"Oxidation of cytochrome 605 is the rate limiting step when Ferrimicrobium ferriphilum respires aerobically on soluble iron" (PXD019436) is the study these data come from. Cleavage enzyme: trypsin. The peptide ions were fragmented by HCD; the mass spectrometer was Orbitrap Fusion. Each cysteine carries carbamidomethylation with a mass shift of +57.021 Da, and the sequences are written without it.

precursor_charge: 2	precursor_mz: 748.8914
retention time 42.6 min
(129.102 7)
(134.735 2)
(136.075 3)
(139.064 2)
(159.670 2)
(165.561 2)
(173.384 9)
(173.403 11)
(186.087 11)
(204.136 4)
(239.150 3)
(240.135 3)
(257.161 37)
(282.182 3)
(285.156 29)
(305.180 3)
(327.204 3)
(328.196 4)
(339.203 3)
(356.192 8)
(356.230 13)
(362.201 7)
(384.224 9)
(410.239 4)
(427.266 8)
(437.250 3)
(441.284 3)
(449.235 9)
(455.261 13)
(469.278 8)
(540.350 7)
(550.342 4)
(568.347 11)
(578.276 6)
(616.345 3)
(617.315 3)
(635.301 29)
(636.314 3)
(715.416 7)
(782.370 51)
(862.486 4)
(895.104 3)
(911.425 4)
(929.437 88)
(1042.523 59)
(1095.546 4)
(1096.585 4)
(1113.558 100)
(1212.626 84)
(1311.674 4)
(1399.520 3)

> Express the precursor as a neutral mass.
First m/z − 1.00728, then × 2: 1495.768 Da.

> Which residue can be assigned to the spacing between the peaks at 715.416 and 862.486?
Delta = 147.070; match: phenylalanine (F) (residue mass 147.068).

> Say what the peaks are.
y11 1113.558
y9 929.437
y12 1212.626
y10 1042.523
y8 782.370
a4 257.161
b4 285.156
y7 635.301
b6 455.261
a5 356.230
b3 186.087
b7 568.347
y5 449.235
b5 384.224
a6 427.266
y1-H2O 129.102
a7 540.350
y4 362.201
b8 715.416
y6 578.276
b7-H2O 550.342
y2 204.136
y9-H2O 911.425
y11-H2O 1095.546
b9 862.486
b6-H2O 437.250
AGVV internal 327.204
y3 305.180

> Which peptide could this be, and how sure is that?
GAGVVALFFGESGTGK
Estimated probability: 0.99
Not ruled out: none found

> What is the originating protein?
ATP-dependent zinc metalloprotease FtsH (ftsH2, A0A0D8FQF6), residues 473 to 488.

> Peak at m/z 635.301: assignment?
mz=635.301; ion=y7; description=the last 7 residues (GESGTGK), charge 1+

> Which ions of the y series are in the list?
y2, y3, y4, y5, y6, y7, y8, y9, y10, y11 and y12.